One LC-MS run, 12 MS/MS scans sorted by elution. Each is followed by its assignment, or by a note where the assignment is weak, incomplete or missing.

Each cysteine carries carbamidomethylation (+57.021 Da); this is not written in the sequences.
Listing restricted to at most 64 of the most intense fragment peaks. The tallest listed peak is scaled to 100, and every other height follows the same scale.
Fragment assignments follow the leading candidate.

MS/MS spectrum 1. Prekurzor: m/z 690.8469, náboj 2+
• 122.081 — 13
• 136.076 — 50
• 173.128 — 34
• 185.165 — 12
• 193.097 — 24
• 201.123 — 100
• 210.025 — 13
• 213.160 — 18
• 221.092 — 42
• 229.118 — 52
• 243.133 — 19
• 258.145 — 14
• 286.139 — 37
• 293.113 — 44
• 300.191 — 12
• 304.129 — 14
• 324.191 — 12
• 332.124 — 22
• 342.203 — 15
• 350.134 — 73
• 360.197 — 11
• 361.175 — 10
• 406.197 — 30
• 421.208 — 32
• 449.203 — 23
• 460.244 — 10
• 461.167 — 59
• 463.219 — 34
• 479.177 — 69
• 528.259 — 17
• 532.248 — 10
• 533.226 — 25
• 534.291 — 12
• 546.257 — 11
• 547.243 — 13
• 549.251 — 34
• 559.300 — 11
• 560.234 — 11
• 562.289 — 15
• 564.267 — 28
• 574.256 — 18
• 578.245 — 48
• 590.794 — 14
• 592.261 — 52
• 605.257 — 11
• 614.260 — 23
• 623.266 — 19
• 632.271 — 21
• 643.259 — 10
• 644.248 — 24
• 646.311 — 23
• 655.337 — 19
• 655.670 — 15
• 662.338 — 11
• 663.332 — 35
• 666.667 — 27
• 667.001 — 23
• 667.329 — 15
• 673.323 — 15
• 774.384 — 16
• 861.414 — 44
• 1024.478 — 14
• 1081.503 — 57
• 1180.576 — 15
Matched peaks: 136.076: imm(Y), 173.128: a2, 201.123: b2, 300.191: b3, 360.197: y3, 532.248: y10-H2O++, 559.300: y5, 590.794: y11++, 774.384: y7, 861.414: y8, 1024.478: y9, 1081.503: y10, 1180.576: y11
First choice: SLVGYSNTQAANR 0.99
PTMs: none
Bond coverage: 7 of 12

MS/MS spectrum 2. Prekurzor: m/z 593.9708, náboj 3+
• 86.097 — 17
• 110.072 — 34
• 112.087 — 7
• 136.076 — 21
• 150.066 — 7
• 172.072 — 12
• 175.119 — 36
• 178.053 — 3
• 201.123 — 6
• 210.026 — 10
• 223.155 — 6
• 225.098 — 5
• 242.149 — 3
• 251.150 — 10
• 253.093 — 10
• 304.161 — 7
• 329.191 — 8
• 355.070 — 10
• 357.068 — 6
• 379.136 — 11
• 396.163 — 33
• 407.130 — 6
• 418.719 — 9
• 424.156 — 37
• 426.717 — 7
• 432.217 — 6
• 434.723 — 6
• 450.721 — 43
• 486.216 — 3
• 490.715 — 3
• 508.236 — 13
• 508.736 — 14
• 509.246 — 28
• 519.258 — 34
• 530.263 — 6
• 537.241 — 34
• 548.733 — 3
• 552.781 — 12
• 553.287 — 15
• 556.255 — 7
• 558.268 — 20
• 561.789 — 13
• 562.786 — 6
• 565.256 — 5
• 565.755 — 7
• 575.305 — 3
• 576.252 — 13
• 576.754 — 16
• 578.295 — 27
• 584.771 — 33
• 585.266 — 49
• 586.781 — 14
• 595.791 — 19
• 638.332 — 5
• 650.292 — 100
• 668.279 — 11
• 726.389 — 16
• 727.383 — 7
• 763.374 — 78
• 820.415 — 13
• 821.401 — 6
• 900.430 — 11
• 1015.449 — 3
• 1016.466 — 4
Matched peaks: 86.097: imm(L/I), 112.087: imm(R-NH3), 136.076: imm(Y), 175.119: y1, 519.258: y10-NH3++, 530.263: b5, 552.781: b11++, 553.287: b11++ isotope, 575.305: y5, 726.389: b7, 820.415: y8
First choice: RNTASPVYAGSTAESLR 0.40

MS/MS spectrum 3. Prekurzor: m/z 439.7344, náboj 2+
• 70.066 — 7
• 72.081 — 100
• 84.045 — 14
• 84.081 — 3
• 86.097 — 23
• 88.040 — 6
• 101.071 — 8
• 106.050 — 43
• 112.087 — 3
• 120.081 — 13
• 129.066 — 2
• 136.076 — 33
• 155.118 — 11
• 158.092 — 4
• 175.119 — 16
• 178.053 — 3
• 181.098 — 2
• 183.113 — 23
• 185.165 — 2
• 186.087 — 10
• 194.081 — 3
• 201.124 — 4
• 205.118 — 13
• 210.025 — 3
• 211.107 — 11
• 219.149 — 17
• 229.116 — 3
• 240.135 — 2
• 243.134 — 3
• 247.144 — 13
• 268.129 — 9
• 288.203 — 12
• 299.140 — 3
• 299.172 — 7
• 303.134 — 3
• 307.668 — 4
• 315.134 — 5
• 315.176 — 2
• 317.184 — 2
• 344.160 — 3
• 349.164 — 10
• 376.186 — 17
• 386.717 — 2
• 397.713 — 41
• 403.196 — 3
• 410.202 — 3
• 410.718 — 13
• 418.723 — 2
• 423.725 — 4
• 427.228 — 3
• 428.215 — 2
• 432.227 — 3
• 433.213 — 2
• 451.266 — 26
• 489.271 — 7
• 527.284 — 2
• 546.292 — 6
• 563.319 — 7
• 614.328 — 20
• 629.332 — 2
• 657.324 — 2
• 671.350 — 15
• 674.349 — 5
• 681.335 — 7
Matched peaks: 72.081: imm(V), 84.045: imm(E-H2O), 86.097: imm(L/I), 88.040: y1-H2O, 101.071: imm(Q), 106.050: y1, 120.081: imm(F), 158.092: GQ-CO internal, 186.087: GQ internal, 201.124: VE-CO internal, 205.118: y2, 211.107: VE-H2O internal, 219.149: a2, 229.116: VE internal, 243.134: EL internal, 247.144: b2, 299.172: LGQ internal, 376.186: b3, 428.215: ELGQ internal, 489.271: b4, 546.292: b5, 657.324: b6-NH3, 674.349: b6
First choice: FVELGQVS 0.98
PTMs: none
Bond coverage: 6 of 7

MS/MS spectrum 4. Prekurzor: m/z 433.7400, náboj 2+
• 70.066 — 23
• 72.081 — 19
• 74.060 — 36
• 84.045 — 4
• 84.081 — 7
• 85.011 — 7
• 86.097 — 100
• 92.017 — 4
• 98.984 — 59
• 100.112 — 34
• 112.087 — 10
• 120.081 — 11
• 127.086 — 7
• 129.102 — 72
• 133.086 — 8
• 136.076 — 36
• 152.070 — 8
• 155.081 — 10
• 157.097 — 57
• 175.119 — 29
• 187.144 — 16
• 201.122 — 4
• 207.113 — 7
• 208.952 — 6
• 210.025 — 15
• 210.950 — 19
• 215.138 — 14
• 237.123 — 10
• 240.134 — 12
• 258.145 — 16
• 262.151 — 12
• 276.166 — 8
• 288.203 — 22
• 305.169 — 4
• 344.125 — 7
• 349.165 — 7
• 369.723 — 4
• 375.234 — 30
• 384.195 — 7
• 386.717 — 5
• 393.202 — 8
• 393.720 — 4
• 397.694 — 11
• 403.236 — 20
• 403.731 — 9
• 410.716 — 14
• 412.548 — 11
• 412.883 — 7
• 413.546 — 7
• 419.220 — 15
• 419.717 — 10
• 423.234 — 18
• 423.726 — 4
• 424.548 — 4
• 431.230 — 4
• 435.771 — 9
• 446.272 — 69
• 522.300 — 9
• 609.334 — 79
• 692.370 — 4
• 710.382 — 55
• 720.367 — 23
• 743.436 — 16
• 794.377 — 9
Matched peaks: 74.060: imm(T), 86.097: imm(L/I), 112.087: imm(R-NH3), 129.102: a1, 136.076: imm(Y), 157.097: b1, 175.119: y1, 201.122: IS internal, 240.134: b2-H2O, 258.145: b2, 262.151: y2, 305.169: y5++, 375.234: y3, 446.272: y4, 609.334: y5, 710.382: y6
First choice: [+43.0058]-LTYAISR 0.85
PTMs: carbamylation on the N-terminus
Bond coverage: 6 of 6

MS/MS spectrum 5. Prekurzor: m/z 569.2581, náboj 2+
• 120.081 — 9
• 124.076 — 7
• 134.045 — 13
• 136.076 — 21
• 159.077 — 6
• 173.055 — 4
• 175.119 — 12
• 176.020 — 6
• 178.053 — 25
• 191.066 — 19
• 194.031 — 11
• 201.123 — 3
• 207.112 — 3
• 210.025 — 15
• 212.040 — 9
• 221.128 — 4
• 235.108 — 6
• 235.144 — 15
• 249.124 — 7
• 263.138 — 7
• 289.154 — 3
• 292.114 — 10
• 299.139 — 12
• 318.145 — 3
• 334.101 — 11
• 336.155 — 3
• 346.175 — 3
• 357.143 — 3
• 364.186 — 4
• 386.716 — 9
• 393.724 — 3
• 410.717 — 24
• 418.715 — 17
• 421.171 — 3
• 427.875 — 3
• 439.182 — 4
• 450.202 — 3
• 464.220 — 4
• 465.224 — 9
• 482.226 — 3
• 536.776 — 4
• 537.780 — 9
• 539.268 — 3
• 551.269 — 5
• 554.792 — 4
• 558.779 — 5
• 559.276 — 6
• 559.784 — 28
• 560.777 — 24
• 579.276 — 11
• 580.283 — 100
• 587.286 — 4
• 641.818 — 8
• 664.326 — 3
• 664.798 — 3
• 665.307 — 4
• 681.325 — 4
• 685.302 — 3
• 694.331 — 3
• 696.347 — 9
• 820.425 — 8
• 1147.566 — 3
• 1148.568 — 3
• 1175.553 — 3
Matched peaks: 120.081: imm(F), 134.045: y1, 136.076: imm(Y), 173.055: y2-H2O, 191.066: y2, 235.144: a2, 263.138: b2, 292.114: y3, 318.145: TYA-H2O internal, 336.155: TYA internal, 346.175: b3-H2O, 364.186: b3, 421.171: y4-H2O, 439.182: y4, 681.325: b6-H2O
First choice: YVTYATFTGD 0.90
PTMs: none
Bond coverage: 6 of 9

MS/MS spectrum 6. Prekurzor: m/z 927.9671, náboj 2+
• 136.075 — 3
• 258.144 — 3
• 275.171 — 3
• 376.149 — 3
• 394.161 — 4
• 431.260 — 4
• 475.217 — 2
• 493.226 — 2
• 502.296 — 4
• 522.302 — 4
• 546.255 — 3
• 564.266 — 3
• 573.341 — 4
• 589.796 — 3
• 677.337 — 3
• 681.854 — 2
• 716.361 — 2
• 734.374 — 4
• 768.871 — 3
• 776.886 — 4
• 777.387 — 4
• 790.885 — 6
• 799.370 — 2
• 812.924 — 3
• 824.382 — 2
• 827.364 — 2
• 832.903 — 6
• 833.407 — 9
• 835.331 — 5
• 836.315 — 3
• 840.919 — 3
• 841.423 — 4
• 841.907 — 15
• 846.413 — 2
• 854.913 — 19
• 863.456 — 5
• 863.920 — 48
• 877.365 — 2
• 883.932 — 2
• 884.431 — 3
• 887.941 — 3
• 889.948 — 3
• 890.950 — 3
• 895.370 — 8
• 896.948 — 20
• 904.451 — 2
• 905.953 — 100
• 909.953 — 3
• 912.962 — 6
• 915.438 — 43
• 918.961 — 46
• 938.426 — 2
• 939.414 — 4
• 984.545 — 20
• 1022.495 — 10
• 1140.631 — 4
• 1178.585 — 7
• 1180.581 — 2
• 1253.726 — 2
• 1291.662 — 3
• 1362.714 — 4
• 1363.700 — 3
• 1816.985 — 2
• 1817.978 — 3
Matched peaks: no assignments
First choice: not identified

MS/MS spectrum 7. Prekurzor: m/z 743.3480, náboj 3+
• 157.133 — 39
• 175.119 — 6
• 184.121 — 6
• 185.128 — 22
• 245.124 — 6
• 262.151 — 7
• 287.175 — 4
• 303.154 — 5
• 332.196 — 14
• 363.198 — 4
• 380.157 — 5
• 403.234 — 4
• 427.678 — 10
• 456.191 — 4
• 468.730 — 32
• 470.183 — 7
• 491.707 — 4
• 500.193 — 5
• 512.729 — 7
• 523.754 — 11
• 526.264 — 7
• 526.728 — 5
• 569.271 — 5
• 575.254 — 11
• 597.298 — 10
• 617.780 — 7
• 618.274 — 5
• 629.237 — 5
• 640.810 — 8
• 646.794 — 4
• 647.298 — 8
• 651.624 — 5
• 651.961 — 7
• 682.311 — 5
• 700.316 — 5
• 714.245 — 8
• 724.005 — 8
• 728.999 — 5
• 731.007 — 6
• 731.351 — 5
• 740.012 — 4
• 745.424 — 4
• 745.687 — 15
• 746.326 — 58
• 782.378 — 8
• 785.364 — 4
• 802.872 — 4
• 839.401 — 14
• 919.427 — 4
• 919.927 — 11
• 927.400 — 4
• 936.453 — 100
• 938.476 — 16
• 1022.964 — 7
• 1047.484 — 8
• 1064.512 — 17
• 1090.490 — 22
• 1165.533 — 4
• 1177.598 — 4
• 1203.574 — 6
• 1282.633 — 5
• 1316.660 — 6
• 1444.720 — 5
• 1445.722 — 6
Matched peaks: no assignments
First choice: unknown

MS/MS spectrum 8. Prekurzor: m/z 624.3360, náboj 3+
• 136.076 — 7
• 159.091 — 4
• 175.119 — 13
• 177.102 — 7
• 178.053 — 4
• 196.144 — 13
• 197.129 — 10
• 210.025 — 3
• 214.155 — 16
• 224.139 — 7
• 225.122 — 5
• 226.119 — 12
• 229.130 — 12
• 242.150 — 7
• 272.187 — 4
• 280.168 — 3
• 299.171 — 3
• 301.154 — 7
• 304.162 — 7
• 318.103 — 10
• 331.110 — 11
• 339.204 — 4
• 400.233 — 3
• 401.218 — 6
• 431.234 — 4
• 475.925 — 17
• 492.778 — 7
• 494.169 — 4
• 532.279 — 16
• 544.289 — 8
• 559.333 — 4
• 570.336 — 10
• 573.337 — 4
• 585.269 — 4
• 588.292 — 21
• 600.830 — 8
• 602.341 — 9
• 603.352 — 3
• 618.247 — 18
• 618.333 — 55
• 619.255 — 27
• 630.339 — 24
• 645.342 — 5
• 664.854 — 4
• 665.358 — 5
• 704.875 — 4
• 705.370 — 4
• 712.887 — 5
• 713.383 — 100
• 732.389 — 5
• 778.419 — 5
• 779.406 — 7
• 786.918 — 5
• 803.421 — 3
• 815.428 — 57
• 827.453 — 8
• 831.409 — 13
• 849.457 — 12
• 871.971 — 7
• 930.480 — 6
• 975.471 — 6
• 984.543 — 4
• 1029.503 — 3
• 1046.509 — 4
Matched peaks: 159.091: imm(W), 175.119: y1, 214.155: a2, 224.139: b2-H2O, 225.122: b2-NH3, 226.119: PQ internal, 242.150: b2, 280.168: y4++, 299.171: b3, 339.204: PQI internal, 544.289: y8++, 559.333: y4, 600.830: y9++, 618.333: precursor-H2O+++, 664.854: y10++, 665.358: y10++ isotope, 704.875: y11-NH3++, 705.370: y11-NH3++ isotope, 713.383: y11++, 786.918: y12++, 815.428: y13++, 871.971: y14++
First choice: QLGFPQIVWQN[+0.9840]EVRR 0.75; else QLGFPQIVWQ[+0.9840]NEVRR 0.15
Same sequence; the site is what is uncertain.

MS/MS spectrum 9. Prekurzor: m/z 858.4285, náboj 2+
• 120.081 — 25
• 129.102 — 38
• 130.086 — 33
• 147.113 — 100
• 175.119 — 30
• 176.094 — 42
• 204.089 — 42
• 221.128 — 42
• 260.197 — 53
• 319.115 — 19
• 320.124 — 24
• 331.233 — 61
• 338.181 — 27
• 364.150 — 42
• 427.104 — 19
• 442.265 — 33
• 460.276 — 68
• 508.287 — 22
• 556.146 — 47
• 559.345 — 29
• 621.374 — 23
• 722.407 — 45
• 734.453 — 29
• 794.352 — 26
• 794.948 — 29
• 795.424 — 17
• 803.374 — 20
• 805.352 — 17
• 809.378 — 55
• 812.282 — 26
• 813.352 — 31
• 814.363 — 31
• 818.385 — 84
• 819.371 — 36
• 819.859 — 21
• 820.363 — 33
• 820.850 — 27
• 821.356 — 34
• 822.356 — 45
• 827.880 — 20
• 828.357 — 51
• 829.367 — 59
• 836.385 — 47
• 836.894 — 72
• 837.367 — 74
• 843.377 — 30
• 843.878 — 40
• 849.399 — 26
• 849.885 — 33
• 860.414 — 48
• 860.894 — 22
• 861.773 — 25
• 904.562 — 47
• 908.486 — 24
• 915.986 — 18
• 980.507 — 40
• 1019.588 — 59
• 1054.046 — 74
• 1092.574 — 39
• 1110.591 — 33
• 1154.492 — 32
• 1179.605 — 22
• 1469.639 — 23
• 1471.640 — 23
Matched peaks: 175.119: y1, 338.181: y2, 508.287: y4, 621.374: y5, 734.453: y6, 812.282: b7, 904.562: y8, 1019.588: y9
First choice: STEEEVDAVILAVYR plus a sodium ion in place of a proton (+21.982 Da), site not determined 0.40

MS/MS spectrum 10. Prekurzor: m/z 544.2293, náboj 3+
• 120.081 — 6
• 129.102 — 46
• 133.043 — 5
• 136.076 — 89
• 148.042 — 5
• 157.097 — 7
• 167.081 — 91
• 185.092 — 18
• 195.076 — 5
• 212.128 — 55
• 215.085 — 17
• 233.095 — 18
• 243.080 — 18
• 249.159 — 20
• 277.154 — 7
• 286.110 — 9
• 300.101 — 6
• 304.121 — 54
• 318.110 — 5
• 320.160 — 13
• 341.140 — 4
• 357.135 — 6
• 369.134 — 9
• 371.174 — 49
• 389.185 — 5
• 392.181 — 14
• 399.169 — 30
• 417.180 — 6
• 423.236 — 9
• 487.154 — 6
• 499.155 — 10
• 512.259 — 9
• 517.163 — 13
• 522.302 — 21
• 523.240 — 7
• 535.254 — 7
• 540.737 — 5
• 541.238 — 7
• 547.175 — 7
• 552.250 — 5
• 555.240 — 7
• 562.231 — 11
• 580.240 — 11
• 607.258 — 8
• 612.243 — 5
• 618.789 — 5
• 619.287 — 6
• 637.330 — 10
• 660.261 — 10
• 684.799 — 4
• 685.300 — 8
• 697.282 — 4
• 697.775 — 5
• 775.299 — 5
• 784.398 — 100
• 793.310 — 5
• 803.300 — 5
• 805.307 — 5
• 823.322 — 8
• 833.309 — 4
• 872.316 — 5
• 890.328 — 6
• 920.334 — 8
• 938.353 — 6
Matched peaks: no assignments
First choice: none found

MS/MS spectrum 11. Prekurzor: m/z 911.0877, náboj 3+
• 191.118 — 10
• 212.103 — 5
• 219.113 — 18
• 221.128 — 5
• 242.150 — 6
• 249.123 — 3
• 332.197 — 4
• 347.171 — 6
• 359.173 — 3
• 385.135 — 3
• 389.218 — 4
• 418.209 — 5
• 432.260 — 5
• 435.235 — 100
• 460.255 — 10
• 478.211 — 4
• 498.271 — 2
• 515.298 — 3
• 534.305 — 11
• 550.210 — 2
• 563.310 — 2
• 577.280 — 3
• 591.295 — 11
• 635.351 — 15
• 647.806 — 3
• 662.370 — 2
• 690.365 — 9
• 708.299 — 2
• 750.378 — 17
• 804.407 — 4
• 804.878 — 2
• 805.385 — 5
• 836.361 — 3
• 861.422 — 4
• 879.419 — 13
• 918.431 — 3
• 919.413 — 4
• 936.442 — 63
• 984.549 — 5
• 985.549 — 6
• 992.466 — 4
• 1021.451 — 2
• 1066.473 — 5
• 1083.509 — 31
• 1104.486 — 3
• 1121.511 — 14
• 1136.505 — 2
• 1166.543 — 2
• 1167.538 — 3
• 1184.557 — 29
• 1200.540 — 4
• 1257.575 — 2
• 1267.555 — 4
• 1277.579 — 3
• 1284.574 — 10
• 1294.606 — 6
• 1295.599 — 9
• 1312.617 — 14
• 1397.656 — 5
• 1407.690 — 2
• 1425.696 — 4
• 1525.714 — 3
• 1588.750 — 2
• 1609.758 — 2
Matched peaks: 191.118: a2, 219.113: b2, 221.128: TF-CO internal, 242.150: LQ internal, 249.123: TF internal, 332.197: b3, 359.173: GAMV internal, 389.218: b4, 418.209: y3-NH3, 432.260: a5, 435.235: y3, 460.255: b5, 534.305: y4, 591.295: b6, 635.351: y5, 647.806: y11-H2O++, 662.370: a7, 690.365: b7, 750.378: y6, 804.407: b8, 861.422: b9, 879.419: y7, 918.431: y8-H2O, 919.413: y8-NH3, 936.442: y8, 992.466: b10, 1021.451: y17++, 1083.509: y9, 1136.505: y19++, 1166.543: y10-H2O, 1167.538: y10-NH3, 1184.557: y10, 1200.540: y21++, 1294.606: y11-H2O, 1295.599: y11-NH3, 1312.617: y11, 1407.690: y12-H2O, 1425.696: y12, 1588.750: y13
First choice: AFIGAMVNGMEYLQTFGEDTVPYR and a sodium ion in place of a proton (+21.982 Da), position not fixed by the fragments 0.90

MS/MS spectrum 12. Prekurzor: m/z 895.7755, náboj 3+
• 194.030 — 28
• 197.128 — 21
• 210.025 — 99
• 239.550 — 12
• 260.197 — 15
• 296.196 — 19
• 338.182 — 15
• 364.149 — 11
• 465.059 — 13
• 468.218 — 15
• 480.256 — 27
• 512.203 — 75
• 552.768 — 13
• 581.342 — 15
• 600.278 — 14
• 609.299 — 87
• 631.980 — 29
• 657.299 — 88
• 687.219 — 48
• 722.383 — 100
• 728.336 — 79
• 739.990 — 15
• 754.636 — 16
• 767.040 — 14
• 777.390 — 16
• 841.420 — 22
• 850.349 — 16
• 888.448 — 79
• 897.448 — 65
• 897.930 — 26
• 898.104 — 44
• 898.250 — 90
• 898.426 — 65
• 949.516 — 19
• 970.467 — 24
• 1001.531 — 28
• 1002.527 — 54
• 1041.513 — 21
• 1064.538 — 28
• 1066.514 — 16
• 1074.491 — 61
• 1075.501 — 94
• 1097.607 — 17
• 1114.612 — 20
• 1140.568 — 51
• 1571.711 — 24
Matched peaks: 197.128: b2, 296.196: b3, 338.182: y2, 480.256: y4, 609.299: y5, 722.383: y6, 888.448: b8, 949.516: y8, 1001.531: b9, 1064.538: y9, 1114.612: b10, 1571.711: y14
First choice: PVVFTTENILSSSDMDNLIEAAYR 0.90
PTMs: none
Bond coverage: 11 of 23

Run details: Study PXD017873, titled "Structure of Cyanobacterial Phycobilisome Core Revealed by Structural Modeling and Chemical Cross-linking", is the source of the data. The sample was prepared from Synechocystis sp. PCC 6803 substr. GT-S. Recorded for this sample: treatment: BS3 chemical cross-linking. Digestion of the proteins employed trypsin. Spectra were acquired on Q Exactive HF.